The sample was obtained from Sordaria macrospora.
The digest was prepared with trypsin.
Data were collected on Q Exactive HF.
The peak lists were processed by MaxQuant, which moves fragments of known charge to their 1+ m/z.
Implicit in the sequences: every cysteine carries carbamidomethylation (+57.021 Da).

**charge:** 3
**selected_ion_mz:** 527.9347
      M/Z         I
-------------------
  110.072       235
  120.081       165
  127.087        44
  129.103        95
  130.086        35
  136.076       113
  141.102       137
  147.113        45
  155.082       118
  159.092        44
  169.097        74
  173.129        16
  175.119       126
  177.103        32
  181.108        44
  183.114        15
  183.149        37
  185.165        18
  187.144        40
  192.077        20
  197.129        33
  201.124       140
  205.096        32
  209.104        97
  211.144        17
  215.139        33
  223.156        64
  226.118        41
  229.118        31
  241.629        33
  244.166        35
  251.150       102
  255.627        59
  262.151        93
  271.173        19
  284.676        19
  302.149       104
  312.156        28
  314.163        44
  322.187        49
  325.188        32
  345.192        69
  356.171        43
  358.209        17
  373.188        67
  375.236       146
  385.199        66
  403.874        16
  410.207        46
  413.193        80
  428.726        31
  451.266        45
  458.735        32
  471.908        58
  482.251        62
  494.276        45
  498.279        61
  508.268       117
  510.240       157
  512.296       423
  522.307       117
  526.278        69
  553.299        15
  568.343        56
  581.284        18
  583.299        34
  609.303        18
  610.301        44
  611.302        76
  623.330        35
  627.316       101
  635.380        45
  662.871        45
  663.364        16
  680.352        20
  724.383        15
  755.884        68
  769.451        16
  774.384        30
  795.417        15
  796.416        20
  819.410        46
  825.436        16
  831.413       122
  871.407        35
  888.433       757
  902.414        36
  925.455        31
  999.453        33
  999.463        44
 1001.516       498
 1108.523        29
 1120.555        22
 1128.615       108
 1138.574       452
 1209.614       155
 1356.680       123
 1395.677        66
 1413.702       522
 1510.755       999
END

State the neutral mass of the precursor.
Subtract 1.00728 from the m/z and multiply the result by 3: 1580.782 Da.

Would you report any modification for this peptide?
None.

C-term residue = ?
Arginine, symbol R.

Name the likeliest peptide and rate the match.
  APGFAHLGGFDHLSR, 99%

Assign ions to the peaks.
ion	m/z
y14	1510.755
y8	888.433
y13	1413.702
y9	1001.516
y10	1138.574
y4	512.296
imm H	110.072
imm F	120.081
y11	1209.614
y3	375.236
LS internal	201.124
a2	141.102
y1	175.119
y12	1356.680
y7	831.413
PG internal	155.082
PGF internal	302.149
HL internal	251.150
y5	627.316
AH internal	209.104
y2	262.151
GFAH internal	413.193
b2	169.097
a4	345.192
y14++	755.884
b4	373.188
HL-CO internal	223.156
y13+++	471.908
AHL internal	322.187
PG-CO internal	127.087
AH-CO internal	181.108
y5++	314.163
y5-NH3	610.301
FAH internal	356.171
b3	226.118
PGFAHL internal	623.330
y8-NH3	871.407
GF-CO internal	177.103
GF internal	205.096
y6	774.384
y10-H2O	1120.555
b6	581.284
y3-NH3	358.209
LS-CO internal	173.129
LS-H2O internal	183.114